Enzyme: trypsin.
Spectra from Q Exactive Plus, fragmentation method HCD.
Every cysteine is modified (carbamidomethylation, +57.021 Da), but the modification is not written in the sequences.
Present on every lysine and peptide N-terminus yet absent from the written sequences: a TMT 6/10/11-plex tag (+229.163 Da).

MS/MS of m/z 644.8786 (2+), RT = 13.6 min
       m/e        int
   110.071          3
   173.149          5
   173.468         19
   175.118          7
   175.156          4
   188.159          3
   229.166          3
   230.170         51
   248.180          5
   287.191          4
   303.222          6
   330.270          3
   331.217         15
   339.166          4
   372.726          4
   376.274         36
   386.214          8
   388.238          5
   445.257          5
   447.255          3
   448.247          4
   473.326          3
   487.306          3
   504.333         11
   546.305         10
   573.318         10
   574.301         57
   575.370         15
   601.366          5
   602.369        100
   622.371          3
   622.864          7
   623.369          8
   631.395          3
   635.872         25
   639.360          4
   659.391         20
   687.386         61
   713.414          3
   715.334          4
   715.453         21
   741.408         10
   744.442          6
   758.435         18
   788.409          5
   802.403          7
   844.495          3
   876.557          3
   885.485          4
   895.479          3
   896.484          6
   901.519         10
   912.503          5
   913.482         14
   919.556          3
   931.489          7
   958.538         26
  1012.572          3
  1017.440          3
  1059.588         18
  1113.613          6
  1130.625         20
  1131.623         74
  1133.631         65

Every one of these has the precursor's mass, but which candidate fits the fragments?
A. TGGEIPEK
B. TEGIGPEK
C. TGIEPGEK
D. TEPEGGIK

Answer: A
b and y ions with a match: 12 for A, 7 for B, 7 for C and 4 for D.

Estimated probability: 99%
Identified fragments: 230.170: cleaved tag | 303.222: a1 | 331.217: b1 | 376.274: y1 | 388.238: b2 | 445.257: b3 | 487.306: y2-18 | 546.305: a4 | 574.301: b4 | 602.369: y3 | 635.872: precursor-18^2 | 659.391: a5 | 687.386: b5 | 715.453: y4 | 844.495: y5 | 885.485: a7 | 901.519: y6 | 913.482: b7 | 958.538: y7